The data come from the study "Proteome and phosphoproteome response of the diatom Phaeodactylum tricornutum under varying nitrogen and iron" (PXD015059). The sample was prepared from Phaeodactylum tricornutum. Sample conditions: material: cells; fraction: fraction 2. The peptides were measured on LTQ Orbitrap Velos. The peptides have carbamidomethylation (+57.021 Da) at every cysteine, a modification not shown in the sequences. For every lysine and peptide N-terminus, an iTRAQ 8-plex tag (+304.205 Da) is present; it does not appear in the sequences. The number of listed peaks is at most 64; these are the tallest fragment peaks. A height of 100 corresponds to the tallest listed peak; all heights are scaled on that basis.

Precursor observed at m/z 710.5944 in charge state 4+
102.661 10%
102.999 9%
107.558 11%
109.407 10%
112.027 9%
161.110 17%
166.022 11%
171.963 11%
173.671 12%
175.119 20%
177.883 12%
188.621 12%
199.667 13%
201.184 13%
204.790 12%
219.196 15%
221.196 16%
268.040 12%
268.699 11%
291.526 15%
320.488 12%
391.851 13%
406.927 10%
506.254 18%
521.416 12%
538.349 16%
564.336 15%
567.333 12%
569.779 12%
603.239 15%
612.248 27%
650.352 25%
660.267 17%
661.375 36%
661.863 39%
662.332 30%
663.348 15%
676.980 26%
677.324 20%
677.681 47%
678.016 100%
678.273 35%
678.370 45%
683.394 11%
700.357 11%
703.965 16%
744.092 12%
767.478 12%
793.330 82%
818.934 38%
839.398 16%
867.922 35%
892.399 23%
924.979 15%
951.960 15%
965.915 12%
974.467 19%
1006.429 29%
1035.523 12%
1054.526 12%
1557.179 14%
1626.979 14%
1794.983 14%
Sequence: not identified
Observed mass: 2838.348 Da